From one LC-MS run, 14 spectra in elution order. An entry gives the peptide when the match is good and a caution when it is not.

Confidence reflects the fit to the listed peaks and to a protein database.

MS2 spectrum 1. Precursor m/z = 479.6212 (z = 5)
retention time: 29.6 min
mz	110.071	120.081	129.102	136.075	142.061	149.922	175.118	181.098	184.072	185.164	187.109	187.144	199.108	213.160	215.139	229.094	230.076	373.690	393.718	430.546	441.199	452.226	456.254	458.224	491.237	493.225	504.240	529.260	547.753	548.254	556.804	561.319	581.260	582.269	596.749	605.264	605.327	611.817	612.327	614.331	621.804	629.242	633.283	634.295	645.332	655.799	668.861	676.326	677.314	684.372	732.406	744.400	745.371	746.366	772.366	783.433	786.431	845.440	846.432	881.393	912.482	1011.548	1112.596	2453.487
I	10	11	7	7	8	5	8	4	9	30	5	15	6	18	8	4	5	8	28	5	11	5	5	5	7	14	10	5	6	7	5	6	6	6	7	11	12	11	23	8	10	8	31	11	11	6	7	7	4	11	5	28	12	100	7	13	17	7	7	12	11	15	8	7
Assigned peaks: 175.12 = y1, 452.23 = y3, 581.26 = y4, 881.39 = y6, 441.20 = y6^2, 547.75 = y8^2, 605.26 = y9^2, 655.80 = y10^2, 629.24 = b5, 493.23 = b8^2, 596.75 = y9-NH3^2, 110.07 = Imm-H, 136.08 = Imm-Y, 548.25 = y8^2 iso1
Peptide: THM[+15.9949]QDLKDVTN[+0.9840]NVHYENYR
Reliability: moderate, 70%
Also possible: THM[+15.9949]QDLKDVTNN[+0.9840]VHYENYR - very weak, 25%
Positional isomers that this scan does not fully resolve.

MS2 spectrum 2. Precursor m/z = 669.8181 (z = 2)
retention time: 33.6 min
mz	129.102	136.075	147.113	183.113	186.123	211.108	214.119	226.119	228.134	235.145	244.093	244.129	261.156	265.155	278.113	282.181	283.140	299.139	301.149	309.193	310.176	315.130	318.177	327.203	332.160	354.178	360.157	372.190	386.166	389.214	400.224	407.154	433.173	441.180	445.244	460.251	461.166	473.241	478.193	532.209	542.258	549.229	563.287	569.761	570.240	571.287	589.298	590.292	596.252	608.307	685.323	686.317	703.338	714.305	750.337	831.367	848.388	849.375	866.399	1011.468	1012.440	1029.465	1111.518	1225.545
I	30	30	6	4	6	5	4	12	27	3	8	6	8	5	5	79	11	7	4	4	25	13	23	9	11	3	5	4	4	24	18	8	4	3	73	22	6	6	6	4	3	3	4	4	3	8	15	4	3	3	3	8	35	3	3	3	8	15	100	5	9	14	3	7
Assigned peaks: none
Peptide: no peptide assigned

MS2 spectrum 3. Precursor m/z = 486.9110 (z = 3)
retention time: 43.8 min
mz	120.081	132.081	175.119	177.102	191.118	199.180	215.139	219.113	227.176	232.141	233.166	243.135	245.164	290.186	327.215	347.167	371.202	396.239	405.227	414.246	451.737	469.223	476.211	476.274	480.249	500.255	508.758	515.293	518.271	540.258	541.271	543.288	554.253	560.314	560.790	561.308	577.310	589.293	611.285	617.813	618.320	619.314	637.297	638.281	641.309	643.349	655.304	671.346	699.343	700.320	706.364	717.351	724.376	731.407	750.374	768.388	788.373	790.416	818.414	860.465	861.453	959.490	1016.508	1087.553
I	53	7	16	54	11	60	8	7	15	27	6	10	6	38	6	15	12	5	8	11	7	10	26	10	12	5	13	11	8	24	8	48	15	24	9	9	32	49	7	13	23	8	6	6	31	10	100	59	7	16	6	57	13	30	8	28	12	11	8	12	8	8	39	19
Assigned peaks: 175.12 = y1, 469.22 = y3, 540.26 = y4, 641.31 = y5, 788.37 = y6, 327.22 = b2, 414.25 = b3, 543.29 = b4, 671.35 = b5, 818.41 = b6, 405.23 = y3-CH4SO, 577.31 = y5-CH4SO, 724.38 = y6-CH4SO, 396.24 = b3-H2O, 515.29 = a4, 643.35 = a5, 790.42 = a6, 120.08 = Imm-F
Peptide: [+57.0215]-RISEQFTAM[+15.9949]FR
Reliability: moderate, 70%
Also possible: none

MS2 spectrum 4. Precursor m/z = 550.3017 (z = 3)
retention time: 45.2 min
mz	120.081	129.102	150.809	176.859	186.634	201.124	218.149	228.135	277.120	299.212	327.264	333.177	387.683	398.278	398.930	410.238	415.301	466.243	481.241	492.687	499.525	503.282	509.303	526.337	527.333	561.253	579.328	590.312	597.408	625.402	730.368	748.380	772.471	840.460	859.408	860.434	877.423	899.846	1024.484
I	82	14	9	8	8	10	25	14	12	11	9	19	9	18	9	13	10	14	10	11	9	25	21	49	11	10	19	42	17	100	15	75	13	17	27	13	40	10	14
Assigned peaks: 218.15 = y2, 333.18 = y3, 503.28 = y5, 590.31 = y6, 748.38 = y8, 877.42 = y9, 1024.48 = y10, 299.21 = b3, 398.28 = b4, 526.34 = b5, 625.40 = b6, 772.47 = b7, 129.10 = y1-H2O, 201.12 = y2-NH3, 730.37 = y8-H2O, 859.41 = y9-H2O, 509.30 = b5-NH3, 597.41 = a6, 228.14 = int VQ, 277.12 = int FE, 120.08 = Imm-F
Peptide: KAVVQVFEGTSGIDAK
Reliability: very strong, 99%
Also possible: none
Calculated monoisotopic mass: 1647.8832 Da
Precursor mass error: +0.1 ppm
Intensity explained: 76%
Taxon: Rattus norvegicus

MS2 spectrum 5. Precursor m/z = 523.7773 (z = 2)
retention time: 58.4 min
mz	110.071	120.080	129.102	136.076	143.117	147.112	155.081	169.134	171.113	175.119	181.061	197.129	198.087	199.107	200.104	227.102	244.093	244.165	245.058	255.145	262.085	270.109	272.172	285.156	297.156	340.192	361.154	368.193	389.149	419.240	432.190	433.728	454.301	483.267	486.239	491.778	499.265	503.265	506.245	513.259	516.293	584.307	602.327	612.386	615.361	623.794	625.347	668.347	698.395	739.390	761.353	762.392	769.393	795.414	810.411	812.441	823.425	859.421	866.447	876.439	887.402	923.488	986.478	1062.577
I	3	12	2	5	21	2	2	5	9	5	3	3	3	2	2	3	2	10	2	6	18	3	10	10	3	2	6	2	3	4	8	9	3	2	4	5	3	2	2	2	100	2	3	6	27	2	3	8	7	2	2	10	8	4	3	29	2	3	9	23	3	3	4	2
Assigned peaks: 175.12 = y1, 272.17 = y2, 419.24 = y3, 516.29 = y4, 615.36 = y5, 762.39 = y6, 876.44 = y7, 171.11 = b2, 285.16 = b3, 432.19 = b4, 255.15 = y2-NH3, 499.27 = y4-NH3, 698.40 = y6-CH4SO, 812.44 = y7-CH4SO, 368.19 = b4-CH4SO, 143.12 = a2, 491.78 = p-CH4SO^2, 169.13 = int VP-CO, 197.13 = int VP, 262.09 = int NM[+15.9949], 361.15 = int VNM[+15.9949], 120.08 = Imm-F
Peptide: AVNM[+15.9949]VPFPR
Reliability: very strong, 99%
Also possible: none
Calculated monoisotopic mass: 1045.5379 Da
Precursor mass error: +2.1 ppm
Intensity explained: 69%

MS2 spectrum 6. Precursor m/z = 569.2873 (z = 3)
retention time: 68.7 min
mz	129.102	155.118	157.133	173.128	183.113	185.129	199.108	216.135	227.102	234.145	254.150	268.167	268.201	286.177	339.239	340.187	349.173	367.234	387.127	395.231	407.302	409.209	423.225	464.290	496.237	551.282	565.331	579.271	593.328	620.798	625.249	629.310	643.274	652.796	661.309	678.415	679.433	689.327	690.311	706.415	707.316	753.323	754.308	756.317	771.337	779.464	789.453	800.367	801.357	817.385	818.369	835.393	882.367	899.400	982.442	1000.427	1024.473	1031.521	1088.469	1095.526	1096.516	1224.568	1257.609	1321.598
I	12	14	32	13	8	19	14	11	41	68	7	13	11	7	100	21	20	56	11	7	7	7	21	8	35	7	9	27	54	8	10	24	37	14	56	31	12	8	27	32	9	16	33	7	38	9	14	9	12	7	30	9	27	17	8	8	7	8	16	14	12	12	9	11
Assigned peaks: 234.15 = y2, 349.17 = y3, 496.24 = y4, 643.27 = y5, 771.34 = y6, 899.40 = y7, 1000.43 = y8, 1224.57 = y10, 1321.60 = y11, 661.31 = y11^2, 185.13 = b2, 286.18 = b3, 593.33 = b6, 706.42 = b7, 129.10 = y1-H2O, 216.14 = y2-H2O, 753.32 = y6-H2O, 754.31 = y6-NH3, 835.39 = y7-CH4SO, 882.37 = y7-NH3, 982.44 = y8-H2O, 1095.53 = y9-H2O, 1096.52 = y9-NH3, 1257.61 = y11-CH4SO, 629.31 = y11-CH4SO^2, 652.80 = y11-NH3^2, 268.17 = b3-H2O, 367.23 = b4-H2O, 464.29 = b5-H2O, 789.45 = b8-H2O, 157.13 = a2, 678.42 = a7, 409.21 = int TVPE[-18.0106], 423.23 = int PE[-18.0106]LT, 551.28 = int PE[-18.0106]LTQ
Peptide: ALTVPE[-18.0106]LTQQM[+15.9949]FDSK
Reliability: weak, 50%
Also possible: ALTVPELT[-18.0106]QQM[+15.9949]FDSK - very weak, 35%
Positional isomers that this scan does not fully resolve.

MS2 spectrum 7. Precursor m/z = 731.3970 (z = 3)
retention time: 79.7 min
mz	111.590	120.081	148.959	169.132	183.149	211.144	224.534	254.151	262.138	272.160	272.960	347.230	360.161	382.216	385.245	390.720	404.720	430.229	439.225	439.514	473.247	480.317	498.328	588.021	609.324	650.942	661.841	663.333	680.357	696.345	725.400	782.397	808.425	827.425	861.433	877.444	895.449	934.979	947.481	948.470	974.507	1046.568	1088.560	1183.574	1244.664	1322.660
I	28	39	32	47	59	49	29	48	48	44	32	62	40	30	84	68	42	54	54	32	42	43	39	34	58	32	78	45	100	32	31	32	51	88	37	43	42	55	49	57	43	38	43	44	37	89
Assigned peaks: 974.51 = y8, 1088.56 = y9, 1322.66 = y11, 661.84 = y11^2, 782.40 = y14^2, 861.43 = y16^2, 934.98 = y17^2, 211.14 = b2, 183.15 = a2, 725.40 = p-H2O^3, 120.08 = Imm-F
Peptide: IPIFSAAGLPHNE[+14.0157]IAAQIC[+57.0215]R
Reliability: very weak, 30%
Also possible: IPIFSAAGLPHNEIAAQIC[+57.0215]R[+14.0157] - very weak, 5%
Positional isomers that this scan does not fully resolve.

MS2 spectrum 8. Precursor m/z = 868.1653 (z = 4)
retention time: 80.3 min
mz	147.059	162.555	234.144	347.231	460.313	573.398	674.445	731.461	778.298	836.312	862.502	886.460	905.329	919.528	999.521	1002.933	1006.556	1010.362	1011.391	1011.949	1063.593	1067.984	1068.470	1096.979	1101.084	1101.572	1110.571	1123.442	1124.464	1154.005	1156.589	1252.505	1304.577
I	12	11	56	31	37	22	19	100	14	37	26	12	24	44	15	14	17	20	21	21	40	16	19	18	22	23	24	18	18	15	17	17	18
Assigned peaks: 234.14 = y2, 347.23 = y3, 460.31 = y4, 573.40 = y5, 674.45 = y6, 731.46 = y7, 862.50 = y8, 919.53 = y9, 1006.56 = y10, 1063.59 = y11, 836.31 = b7, 1010.36 = b8, 1123.44 = b9, 1067.98 = b18^2, 1304.58 = b25^2, 999.52 = y21-NH3^2, 1101.08 = y23-H2O^2, 1101.57 = y23-NH3^2, 1002.93 = b17-NH3^2
Peptide: KESESC[+57.0215]DC[+71.0371]LQGFQLTHSLGGGTGSGMGTLLISK
Reliability: weak, 40%
Also possible: none

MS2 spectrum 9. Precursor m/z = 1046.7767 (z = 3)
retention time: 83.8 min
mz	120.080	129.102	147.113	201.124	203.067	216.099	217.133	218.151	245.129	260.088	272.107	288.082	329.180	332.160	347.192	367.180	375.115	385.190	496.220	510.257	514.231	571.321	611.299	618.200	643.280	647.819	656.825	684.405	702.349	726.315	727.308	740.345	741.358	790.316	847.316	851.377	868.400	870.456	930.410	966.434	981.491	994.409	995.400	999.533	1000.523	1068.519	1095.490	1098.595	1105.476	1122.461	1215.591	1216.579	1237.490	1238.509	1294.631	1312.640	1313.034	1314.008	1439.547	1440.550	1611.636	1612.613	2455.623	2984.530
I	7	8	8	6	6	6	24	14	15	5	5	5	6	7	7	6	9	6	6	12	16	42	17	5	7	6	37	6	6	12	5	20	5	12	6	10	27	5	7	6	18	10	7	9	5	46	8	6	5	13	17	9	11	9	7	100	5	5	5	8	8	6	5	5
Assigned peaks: 147.11 = y1, 218.15 = y2, 347.19 = y3, 510.26 = y4, 611.30 = y5, 740.35 = y6, 868.40 = y7, 981.49 = y8, 1068.52 = y9, 1215.59 = y10, 1312.64 = y11, 656.83 = y11^2, 1313.03 = y23^2, 272.11 = b2, 385.19 = b3, 514.23 = b4, 643.28 = b5, 790.32 = b6, 994.41 = b8, 1122.46 = b9, 1237.49 = b10, 1439.55 = b12, 129.10 = y1-H2O, 201.12 = y2-NH3, 329.18 = y3-H2O, 851.38 = y7-NH3, 1294.63 = y11-H2O, 647.82 = y11-H2O^2, 367.18 = b3-H2O, 496.22 = b4-H2O, 726.32 = b6-CH4SO, 930.41 = b8-CH4SO, 203.07 = int DS, 216.10 = int SQ, 217.13 = int PF-CO, 245.13 = int PF, 260.09 = int SDG, 288.08 = int DGD, 332.16 = int PFS, 375.12 = int DSDG, 702.35 = int PFSLQE, 120.08 = Imm-F, 1440.55 = b12 iso1
Peptide: C[+39.9949]KLEEM[+15.9949]GFQDSDGDSQPFSLQETYEAK
Reliability: moderate, 75%
Also possible: none

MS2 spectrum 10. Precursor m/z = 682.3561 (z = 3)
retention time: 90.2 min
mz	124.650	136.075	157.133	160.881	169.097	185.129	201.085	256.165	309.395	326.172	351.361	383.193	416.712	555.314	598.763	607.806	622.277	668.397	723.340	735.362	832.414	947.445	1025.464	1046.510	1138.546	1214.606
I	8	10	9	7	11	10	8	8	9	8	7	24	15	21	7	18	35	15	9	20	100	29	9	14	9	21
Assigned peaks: 622.28 = y5, 735.36 = y6, 832.41 = y7, 416.71 = y7^2, 947.45 = y8, 1046.51 = y9, 1214.61 = y11, 607.81 = y11^2, 185.13 = b2, 256.17 = b3, 555.31 = b6, 668.40 = b7, 157.13 = a2, 169.10 = int PA, 201.09 = int AE, 326.17 = int DPL, 383.19 = int PLD[+57.0215], 136.08 = Imm-Y
Peptide: AIAELGIYPAVDPLD[+57.0215]STSR
Reliability: moderate, 70%
Also possible: none

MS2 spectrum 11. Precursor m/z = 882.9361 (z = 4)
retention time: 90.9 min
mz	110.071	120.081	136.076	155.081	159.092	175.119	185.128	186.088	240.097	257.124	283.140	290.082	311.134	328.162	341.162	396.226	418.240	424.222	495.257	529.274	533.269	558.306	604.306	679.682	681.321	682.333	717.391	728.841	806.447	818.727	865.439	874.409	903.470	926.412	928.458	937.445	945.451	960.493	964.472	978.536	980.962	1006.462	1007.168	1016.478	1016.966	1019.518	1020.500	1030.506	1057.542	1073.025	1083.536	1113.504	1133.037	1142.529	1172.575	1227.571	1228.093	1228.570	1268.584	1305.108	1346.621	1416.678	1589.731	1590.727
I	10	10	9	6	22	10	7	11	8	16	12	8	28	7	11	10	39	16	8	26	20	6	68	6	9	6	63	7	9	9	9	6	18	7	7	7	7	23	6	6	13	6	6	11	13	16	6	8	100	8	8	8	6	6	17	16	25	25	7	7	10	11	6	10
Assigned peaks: 175.12 = y1, 418.24 = y4, 533.27 = y5, 604.31 = y6, 717.39 = y7, 903.47 = y8, 960.49 = y9, 1057.54 = y10, 529.27 = y10^2, 1172.58 = y11, 1346.62 = y12, 186.09 = b2, 257.12 = b3, 328.16 = b4, 728.84 = y13-H2O^2, 240.10 = b3-NH3, 311.13 = b4-NH3, 424.22 = b5-NH3, 495.26 = b6-NH3, 978.54 = b11-H2O, 558.31 = b12-H2O^2, 1019.52 = b20-NH3^2, 1083.54 = b21-NH3^2, 1227.57 = b23-H2O^2, 1228.09 = b23-NH3^2, 1305.11 = b25-NH3^2, 155.08 = int PG, 185.13 = int AL, 290.08 = int C[+71.0371]D, 341.16 = int PGW, 110.07 = Imm-H, 159.09 = Imm-W
Peptide: QGAALASVGQLHLAWHEGLDQC[+71.0371]DPGWLADGSVR
Reliability: weak, 40%
Also possible: none

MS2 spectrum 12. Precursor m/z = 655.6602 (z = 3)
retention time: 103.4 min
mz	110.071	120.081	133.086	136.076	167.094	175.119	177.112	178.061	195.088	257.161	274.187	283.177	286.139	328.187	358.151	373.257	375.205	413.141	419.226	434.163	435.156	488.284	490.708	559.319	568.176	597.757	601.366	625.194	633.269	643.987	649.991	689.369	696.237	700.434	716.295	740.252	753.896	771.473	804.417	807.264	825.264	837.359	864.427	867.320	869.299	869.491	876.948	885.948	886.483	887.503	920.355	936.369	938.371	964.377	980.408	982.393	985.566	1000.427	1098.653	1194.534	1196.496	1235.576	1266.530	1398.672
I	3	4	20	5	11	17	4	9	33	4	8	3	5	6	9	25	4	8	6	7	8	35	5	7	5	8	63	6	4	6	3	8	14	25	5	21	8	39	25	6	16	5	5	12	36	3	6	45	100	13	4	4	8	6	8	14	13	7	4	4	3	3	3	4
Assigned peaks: 175.12 = y1, 274.19 = y2, 373.26 = y3, 488.28 = y4, 601.37 = y5, 700.43 = y6, 771.47 = y7, 985.57 = y9, 1098.65 = y10, 689.37 = y13^2, 753.90 = y14^2, 804.42 = y15^2, 885.95 = y16^2, 195.09 = b2, 358.15 = b3, 716.30 = b7, 867.32 = b8, 434.16 = b8^2, 980.41 = b9, 490.71 = b9^2, 597.76 = b11^2, 633.27 = b12^2, 257.16 = y2-NH3, 876.95 = y16-H2O^2, 167.09 = a2, 649.99 = p-NH3^3, 286.14 = int VDA, 328.19 = int LVD, 110.07 = Imm-H, 136.08 = Imm-Y
Peptide: GHYTEGAELVDAVLDVVR, carrying a sodium ion in place of a proton (+21.982 Da) at an undetermined site
Reliability: strong, 90%
Also possible: none
Taxon: Rattus norvegicus

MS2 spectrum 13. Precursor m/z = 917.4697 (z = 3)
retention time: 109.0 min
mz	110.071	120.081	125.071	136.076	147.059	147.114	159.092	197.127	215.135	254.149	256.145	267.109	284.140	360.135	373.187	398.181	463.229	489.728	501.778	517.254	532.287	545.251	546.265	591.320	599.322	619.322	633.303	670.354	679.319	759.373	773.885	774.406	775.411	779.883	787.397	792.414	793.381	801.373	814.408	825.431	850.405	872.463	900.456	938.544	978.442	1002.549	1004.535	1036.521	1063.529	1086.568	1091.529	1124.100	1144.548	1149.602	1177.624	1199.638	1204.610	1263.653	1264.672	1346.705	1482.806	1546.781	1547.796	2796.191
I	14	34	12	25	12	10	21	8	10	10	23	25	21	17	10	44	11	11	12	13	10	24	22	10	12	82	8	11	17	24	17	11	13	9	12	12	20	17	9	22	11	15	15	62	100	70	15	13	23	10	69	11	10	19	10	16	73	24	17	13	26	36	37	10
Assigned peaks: 147.11 = y1, 532.29 = y4, 679.32 = y5, 792.41 = y6, 1002.55 = y8, 501.78 = y8^2, 1149.60 = y9, 1263.65 = y10, 1546.78 = y12, 773.89 = y12^2, 267.11 = b2, 463.23 = b4, 619.32 = b6, 793.38 = b7, 978.44 = b9, 489.73 = b9^2, 1091.53 = b10, 546.27 = b10^2, 1204.61 = b11, 938.54 = y8-CH4SO, 591.32 = a6, 1063.53 = a10, 197.13 = int PV, 254.15 = int PVG, 256.15 = int PW-CO, 284.14 = int PW, 360.14 = int C[+71.0371]GQ, 398.18 = int PWN, 545.25 = int PWNF, 599.32 = int PLLM[+15.9949]Q, 670.35 = int PLLM[+15.9949]QA, 110.07 = Imm-H, 120.08 = Imm-F, 159.09 = Imm-W, 1547.80 = y12 iso1
Peptide: HEPVGVC[+71.0371]GQIIPWNFPLLM[+15.9949]QAWK
Reliability: strong, 85%
Also possible: none
Calculated monoisotopic mass: 2749.3873 Da
Precursor mass error: +0.0 ppm
Intensity explained: 72%
Taxon: Rattus norvegicus

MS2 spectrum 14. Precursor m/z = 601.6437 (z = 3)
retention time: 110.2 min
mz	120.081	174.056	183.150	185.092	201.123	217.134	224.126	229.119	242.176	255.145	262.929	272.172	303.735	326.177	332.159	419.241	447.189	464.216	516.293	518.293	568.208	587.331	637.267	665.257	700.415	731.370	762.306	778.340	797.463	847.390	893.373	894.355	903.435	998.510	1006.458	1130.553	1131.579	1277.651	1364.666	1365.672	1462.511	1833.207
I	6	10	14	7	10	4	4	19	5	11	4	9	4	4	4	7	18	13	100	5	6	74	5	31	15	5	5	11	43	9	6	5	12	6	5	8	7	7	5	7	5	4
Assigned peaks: 272.17 = y2, 419.24 = y3, 516.29 = y4, 587.33 = y5, 700.42 = y6, 797.46 = y7, 1130.55 = y9, 1277.65 = y10, 1364.67 = y11, 731.37 = y12^2, 229.12 = b2, 1006.46 = b8, 255.15 = y2-NH3, 998.51 = y8-NH3, 201.12 = a2, 185.09 = int PS, 332.16 = int PSF, 447.19 = int PSFD, 568.21 = int SFDW[+31.9898], 665.26 = int PSFDW[+31.9898], 762.31 = int PSFDW[+31.9898]P, 120.08 = Imm-F, 1365.67 = y11 iso1
Peptide: IDIPSFDW[+31.9898]PIAPFPR
Reliability: strong, 90%
Also possible: none
Calculated monoisotopic mass: 1801.9039 Da
Precursor mass error: +3.0 ppm
Intensity explained: 76%
Taxon: Rattus norvegicus

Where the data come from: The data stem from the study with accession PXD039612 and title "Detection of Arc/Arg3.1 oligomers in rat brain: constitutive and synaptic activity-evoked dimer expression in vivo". The biological source of the sample is Rattus norvegicus. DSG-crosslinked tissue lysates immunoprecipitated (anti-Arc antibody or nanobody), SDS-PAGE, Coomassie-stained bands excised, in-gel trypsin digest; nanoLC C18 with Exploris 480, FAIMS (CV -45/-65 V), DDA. Digestion enzyme: trypsin. Acquisition details: instrument Orbitrap Exploris 480, fragmentation HCD.